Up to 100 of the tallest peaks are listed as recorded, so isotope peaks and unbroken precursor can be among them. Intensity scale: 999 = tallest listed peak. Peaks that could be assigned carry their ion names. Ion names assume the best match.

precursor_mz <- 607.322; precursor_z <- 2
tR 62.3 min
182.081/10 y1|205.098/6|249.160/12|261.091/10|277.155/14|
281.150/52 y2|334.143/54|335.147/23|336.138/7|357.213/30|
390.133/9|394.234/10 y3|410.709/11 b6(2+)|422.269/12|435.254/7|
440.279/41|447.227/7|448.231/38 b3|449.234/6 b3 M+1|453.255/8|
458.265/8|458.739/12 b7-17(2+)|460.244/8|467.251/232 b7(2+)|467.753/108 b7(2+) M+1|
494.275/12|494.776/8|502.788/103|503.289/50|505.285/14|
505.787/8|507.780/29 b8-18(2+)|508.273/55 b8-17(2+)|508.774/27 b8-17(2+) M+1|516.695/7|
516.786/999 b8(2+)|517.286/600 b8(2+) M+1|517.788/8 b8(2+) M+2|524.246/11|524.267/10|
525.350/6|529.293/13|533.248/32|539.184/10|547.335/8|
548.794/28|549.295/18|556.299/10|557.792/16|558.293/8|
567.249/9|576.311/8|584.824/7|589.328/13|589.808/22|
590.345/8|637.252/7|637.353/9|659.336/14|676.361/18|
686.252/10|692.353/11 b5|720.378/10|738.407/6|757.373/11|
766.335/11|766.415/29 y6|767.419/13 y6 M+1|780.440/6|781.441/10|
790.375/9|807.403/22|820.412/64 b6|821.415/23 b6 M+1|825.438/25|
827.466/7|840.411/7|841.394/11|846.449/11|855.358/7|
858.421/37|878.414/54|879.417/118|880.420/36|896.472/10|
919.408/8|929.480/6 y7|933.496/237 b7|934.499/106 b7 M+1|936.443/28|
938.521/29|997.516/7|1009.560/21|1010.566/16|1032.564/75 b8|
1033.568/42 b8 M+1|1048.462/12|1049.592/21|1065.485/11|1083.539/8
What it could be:
* RQYPFQIVY, 0.99
Monoisotopic mass: 1212.6291 Da
Protein's organism: Homo sapiens
Measured neutral mass: 1212.629 Da

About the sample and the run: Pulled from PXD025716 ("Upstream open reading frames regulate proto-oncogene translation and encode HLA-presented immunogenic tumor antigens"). The biological source of the sample is Homo sapiens. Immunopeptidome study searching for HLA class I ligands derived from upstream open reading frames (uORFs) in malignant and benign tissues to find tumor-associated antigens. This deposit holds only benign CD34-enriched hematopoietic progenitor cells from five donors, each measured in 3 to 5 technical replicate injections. Sample details: material: CD34-enriched hematopoietic progenitor cells from mobilized blood; clinical group: benign (no hematological malignancy); extract: HLA class I peptides (W6/32 immunoaffinity); method: nano-LC-MS/MS, Orbitrap Fusion Lumos, CID, positive. Take into account that no protease digestion was applied to these peptides. Precursor fragmentation: CID.